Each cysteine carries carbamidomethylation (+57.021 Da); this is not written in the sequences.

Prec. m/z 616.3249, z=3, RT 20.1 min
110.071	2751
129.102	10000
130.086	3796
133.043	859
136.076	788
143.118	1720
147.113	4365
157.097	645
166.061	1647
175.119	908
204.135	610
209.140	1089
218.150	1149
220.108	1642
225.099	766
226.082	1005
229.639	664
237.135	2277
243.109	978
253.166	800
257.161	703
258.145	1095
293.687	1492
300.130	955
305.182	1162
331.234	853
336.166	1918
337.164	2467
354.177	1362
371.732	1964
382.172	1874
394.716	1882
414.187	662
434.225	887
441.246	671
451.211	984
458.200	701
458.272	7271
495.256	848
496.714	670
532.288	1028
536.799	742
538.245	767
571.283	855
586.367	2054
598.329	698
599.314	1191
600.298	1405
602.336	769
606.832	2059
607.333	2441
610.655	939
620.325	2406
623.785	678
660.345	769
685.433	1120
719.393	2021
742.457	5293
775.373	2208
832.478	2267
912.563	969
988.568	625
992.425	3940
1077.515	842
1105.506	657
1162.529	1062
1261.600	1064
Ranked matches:
  IRFDQDCGIGVKPVSR - 0.99
Molecular formula: C79H131N25O24S | Calculated mass: 1845.9520 Da | Mass error: +0.5 ppm | Share of listed intensity explained: 34% | Bond coverage: 10 of 15 | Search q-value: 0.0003 | Measured neutral mass: 1845.953 Da | Residues whose order the peaks leave open: I1-D4, P13-S15
Labelled peaks:
133.043 → immonium C(cam)
175.119 → y1
229.639 → y4²⁺
253.166 → b2-NH3
293.687 → y5²⁺
371.732 → y7²⁺
441.246 → y4-NH3
458.272 → y4
496.714 → b8²⁺
532.288 → b4
536.799 → y10²⁺
586.367 → y5
660.345 → b5
685.433 → y6
742.457 → y7
775.373 → b6
912.563 → y9
992.425 → b8
1077.515 → a9
1105.506 → b9
1162.529 → b10
1261.600 → b11
Likely interfering peptide: QNGVLVSVETGK/2 at m/z 615.84, with y1 147.113, y2 204.135, b2 243.109, b3 300.130, y3 305.182, y4 434.225, y6 620.325, y7 719.393, y8 832.478, y10 988.568

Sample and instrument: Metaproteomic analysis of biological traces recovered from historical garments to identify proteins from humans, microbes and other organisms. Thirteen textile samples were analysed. For digestion, trypsin was used. Spectra were acquired on Orbitrap Astral.